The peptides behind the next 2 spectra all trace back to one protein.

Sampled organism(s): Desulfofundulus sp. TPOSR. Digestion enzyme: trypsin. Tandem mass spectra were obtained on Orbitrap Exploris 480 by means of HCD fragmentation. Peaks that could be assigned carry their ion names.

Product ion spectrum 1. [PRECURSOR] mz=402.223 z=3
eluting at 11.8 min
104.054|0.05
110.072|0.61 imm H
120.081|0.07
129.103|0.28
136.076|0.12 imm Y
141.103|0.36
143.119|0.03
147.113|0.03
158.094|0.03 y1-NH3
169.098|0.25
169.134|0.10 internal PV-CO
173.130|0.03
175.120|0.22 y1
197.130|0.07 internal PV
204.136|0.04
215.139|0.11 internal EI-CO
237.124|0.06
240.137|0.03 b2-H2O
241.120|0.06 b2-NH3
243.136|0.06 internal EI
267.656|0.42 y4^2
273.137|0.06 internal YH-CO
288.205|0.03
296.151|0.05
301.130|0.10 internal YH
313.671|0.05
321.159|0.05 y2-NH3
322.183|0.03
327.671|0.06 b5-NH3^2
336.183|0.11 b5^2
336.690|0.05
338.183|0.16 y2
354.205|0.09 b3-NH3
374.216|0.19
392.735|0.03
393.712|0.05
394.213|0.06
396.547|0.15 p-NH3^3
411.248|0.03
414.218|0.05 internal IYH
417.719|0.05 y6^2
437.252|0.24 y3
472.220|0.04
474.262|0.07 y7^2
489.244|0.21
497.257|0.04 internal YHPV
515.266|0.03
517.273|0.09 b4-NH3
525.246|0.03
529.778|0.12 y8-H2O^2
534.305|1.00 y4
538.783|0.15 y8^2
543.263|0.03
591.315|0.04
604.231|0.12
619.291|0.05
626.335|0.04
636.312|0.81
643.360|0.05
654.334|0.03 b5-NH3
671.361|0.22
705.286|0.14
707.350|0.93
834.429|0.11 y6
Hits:
1) KEIYHPVYR (near certain)

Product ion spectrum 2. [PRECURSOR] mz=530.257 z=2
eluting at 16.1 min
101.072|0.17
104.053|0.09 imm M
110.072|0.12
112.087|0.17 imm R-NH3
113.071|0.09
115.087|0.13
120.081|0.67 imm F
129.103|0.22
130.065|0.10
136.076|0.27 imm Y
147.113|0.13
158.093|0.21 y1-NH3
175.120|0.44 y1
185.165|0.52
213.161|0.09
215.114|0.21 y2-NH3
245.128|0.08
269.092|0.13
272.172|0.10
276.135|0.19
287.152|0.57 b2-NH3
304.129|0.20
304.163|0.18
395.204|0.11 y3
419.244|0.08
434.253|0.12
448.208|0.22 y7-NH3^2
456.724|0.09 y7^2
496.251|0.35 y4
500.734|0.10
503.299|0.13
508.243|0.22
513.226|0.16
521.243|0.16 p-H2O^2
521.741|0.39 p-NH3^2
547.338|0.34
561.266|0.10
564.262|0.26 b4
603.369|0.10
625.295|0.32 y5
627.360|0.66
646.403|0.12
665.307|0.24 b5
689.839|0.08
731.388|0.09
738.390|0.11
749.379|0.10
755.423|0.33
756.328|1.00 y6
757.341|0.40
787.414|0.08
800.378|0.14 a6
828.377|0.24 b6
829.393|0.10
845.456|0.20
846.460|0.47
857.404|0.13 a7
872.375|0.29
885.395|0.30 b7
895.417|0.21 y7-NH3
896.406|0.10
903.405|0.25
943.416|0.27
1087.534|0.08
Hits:
1) FRMETYGR (near certain)

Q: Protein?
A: Fe-S oxidoreductase (SAMN02745219_00785, A0A1M6CWW4, Desulfofundulus thermosubterraneus).

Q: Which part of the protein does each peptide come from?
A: KEIYHPVYR (77-85), FRMETYGR (405-412).

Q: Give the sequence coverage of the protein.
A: Out of 463 residues, 17; that is 4%.